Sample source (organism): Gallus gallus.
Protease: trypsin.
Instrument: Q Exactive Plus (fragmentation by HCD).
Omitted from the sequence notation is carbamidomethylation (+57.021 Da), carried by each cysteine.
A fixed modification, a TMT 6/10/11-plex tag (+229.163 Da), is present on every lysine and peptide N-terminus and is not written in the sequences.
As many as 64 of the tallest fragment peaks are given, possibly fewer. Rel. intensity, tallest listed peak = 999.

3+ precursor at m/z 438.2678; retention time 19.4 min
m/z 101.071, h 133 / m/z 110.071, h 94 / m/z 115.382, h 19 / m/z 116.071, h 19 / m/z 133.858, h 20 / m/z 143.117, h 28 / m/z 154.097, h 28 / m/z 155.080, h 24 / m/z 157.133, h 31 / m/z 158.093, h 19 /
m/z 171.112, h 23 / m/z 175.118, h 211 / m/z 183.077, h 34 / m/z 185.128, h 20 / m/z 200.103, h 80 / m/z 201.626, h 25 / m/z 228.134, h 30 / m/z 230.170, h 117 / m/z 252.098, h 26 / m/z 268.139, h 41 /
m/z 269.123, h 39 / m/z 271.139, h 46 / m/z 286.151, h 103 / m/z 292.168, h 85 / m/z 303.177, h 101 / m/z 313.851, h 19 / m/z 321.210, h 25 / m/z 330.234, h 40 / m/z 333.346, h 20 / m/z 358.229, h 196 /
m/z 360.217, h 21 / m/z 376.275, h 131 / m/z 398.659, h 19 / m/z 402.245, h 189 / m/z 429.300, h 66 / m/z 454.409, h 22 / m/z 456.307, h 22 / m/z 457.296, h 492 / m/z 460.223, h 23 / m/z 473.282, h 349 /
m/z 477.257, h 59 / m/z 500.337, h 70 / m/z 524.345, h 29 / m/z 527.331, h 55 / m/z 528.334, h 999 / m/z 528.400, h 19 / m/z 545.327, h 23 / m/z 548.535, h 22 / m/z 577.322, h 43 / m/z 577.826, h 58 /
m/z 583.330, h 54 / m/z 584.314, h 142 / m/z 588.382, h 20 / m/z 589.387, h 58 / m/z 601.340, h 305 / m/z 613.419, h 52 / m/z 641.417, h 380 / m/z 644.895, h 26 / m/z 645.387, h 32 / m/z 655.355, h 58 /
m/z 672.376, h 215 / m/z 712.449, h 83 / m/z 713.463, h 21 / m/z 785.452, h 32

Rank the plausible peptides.
GAVALAQAVQR
Probability correct: 99%

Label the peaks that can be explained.
528.334 = b4+, 457.296 = b3+, 641.417 = b5+, 473.282 = y4+, 601.340 = y5+, 672.376 = y6+, 175.118 = y1+, 358.229 = b2+, 402.245 = y3+, 584.314 = y5-NH3+, 101.071 = imm Q, 230.170 = intact tag, 286.151 = y2-NH3+, 303.177 = y2+, 712.449 = b6+, 200.103 = AQ internal, 500.337 = a4+, 429.300 = a3+, 655.355 = y6-NH3+, 613.419 = a5+, 271.139 = AQA internal, 330.234 = a2+, 157.133 = AL-CO internal, 228.134 = VQ internal, 143.117 = AV-CO internal, 201.626 = y3++, 171.112 = AV internal, 185.128 = AL internal, 158.093 = y1-NH3+

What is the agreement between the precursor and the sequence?
The error is -0.8 ppm relative to the theoretical m/z of 438.2681.

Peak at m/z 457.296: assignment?
Ion b3+ is the peak at m/z 457.296: the first 3 residues (GAV), charge 1+.

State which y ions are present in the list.
y1, y2, y3, y4, y5 and y6.